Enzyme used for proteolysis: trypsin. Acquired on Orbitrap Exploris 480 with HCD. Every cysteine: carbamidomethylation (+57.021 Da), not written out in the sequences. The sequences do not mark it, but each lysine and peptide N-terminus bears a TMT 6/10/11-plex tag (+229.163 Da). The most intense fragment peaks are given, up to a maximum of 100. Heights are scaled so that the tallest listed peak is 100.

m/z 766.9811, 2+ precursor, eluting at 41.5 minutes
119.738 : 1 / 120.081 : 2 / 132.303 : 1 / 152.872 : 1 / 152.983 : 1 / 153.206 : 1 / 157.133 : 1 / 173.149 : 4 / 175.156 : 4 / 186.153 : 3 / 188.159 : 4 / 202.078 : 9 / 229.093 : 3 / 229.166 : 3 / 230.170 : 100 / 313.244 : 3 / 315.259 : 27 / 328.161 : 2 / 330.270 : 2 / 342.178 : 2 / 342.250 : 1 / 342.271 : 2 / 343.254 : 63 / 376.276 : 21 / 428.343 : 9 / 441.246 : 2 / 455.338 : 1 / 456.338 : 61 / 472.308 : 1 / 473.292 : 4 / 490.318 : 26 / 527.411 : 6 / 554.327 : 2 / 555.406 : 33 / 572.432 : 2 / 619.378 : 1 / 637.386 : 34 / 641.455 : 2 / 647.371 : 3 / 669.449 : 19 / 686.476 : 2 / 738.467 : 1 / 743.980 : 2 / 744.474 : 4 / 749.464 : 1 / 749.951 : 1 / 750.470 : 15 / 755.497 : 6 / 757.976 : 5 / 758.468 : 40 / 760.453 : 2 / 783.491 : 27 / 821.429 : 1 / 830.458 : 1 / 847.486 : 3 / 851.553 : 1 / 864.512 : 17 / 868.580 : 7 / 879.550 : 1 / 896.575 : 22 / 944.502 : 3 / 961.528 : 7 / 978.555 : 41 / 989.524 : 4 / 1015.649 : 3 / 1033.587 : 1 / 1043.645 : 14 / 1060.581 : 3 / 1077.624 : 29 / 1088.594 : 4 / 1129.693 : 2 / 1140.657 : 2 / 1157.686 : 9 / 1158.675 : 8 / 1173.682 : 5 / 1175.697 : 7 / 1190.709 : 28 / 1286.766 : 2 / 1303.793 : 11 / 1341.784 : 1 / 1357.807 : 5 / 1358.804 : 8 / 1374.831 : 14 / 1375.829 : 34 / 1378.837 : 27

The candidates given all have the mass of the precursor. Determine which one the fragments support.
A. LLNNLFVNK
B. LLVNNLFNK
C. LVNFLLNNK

B; LLVNNLFNK. Matched b and y ions: 8 for A, 16 for B and 6 for C.

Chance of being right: 0.99
Peak annotations:
120.081 → immonium F
229.093 → NN internal
230.170 → tag ion
315.259 → a1
328.161 → VNN internal
342.178 → NNL internal
343.254 → b1
376.276 → y1
428.343 → a2
441.246 → LVNN internal
456.338 → b2
472.308 → y2-H2O
473.292 → y2-NH3
490.318 → y2
527.411 → a3
555.406 → b3
619.378 → y3-H2O
637.386 → y3
641.455 → a4
669.449 → b4
750.470 → y4
755.497 → a5
757.976 → p-H2O^2+
758.468 → p-NH3^2+
783.491 → b5
847.486 → y5-NH3
864.512 → y5
868.580 → a6
879.550 → b6-NH3
896.575 → b6
961.528 → y6-NH3
978.555 → y6
1015.649 → a7
1043.645 → b7
1077.624 → y7
1129.693 → a8
1140.657 → b8-NH3
1157.686 → b8
1173.682 → y8-NH3
1190.709 → y8